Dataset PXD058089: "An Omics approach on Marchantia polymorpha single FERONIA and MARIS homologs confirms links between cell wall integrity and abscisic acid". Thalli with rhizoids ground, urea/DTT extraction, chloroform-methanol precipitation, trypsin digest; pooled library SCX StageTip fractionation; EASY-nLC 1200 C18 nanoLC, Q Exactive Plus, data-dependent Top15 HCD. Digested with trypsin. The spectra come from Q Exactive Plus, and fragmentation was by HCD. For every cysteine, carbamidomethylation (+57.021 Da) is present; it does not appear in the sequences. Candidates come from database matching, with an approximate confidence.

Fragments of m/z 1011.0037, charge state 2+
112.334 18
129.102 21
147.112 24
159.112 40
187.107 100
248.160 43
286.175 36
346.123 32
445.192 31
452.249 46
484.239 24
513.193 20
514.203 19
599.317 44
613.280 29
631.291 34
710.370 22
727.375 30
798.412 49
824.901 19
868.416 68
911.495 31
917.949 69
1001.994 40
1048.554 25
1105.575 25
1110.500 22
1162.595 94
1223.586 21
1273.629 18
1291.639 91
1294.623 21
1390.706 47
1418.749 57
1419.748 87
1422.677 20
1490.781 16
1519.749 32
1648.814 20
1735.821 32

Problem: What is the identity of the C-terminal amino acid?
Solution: Lysine, symbol K.

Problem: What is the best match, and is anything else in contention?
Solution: SVVSEEVEGGHLAQFGFTK
Certainty: 0.99

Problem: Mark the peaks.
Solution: 187.107: b2 | 1162.595: y11 | 1291.639: y12 | 917.949: y17^2+ | 868.416: y16^2+ | 798.412: y7 | 1390.706: y13 | 452.249: y4 | 599.317: y5 | 248.160: y2 | 159.112: a2 | 1001.994: precursor-H2O^2+ | 286.175: b3 | 631.291: b6 | 346.123: int(SEE) | 1735.821: y16 | 1519.749: y14 | 911.495: y8 | 445.192: int(VSEE) | 727.375: y6 | 613.280: b6-H2O | 1105.575: y10 | 1048.554: y9 | 484.239: b5-H2O | 147.112: y1 | 1110.500: b11 | 1223.586: b12 | 129.102: y1-H2O | 1294.623: b13 | 1422.677: b14 | 824.901: y15^2+ | 1273.629: y12-H2O